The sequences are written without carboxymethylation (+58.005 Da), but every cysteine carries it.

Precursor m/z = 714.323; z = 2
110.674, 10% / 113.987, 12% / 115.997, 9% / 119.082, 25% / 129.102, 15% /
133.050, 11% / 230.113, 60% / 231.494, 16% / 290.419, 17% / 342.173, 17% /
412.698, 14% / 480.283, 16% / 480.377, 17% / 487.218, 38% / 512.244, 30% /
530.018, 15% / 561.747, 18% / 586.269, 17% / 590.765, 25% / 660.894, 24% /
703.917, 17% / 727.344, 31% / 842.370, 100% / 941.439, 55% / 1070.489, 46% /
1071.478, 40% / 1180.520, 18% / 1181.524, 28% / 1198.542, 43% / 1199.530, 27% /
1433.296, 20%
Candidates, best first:
1. TQQEVDSQSYSR, very high, 99%
Modifications: none; Formula: C57H90N18O25; Theoretical neutral mass: 1426.6325 Da; Explained intensity: 51%; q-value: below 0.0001; Measured neutral mass: 1426.631 Da; Residues the ladder does not order: T1-Q2, S7-R12
Interpreted peaks: y6 at 727.34, y7 at 842.37, y8 at 941.44, y9 at 1070.49, y10 at 1198.54, b2 at 230.11, b4 at 487.22, y10-NH3 at 1181.52, y10-H2O^2 at 590.77

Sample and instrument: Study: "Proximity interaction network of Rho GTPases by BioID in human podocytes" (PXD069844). Sample organism: Homo sapiens. Protease: trypsin. Analysis was carried out on Orbitrap Fusion.